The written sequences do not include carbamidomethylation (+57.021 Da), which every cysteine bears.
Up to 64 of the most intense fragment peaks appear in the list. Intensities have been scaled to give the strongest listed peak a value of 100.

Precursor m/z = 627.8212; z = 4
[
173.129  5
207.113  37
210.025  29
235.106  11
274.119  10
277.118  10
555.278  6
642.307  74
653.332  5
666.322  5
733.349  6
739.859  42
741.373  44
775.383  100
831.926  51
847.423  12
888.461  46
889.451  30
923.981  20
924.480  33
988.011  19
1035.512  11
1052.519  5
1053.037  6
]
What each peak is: 666.322 (y11++), 739.859 (y12++), 775.383 (y13++), 831.926 (y14++), 888.461 (y15++), 988.011 (y17++), 1052.519 (y18++), 733.349 (b7), 923.981 (b16++), 207.113 (int(SF-CO)), 235.106 (int(SF)), 277.118 (int(FE)), 924.480 (b16++ isotope)
Proposed peptide: IGSFEQALIAFFNRDHAELMAK
Confidence: fairly confident, 90%
Formula: C114H174N30O32S | Monoisotopic mass: 2507.2631 Da | Share of listed intensity explained: 62% | From protein: ATP synthase subunit alpha (atpA, Q88BX2) | Organism: Pseudomonas putida | Measured neutral mass: 2507.256 Da | Residues whose order the peaks leave open: I1-F4, Q6-A7, F12-H16, A17-K22

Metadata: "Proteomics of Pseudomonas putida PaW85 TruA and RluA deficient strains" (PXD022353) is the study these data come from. organism=Pseudomonas putida KT2440. Sample details: strain: PaW85 (KT2440 isogenic); material: whole cells; genotype: rluA deletion; medium: M9 glucose + casamino acids; time: mid-log phase. Digestion protease: trypsin. MS/MS acquired on LTQ Orbitrap XL.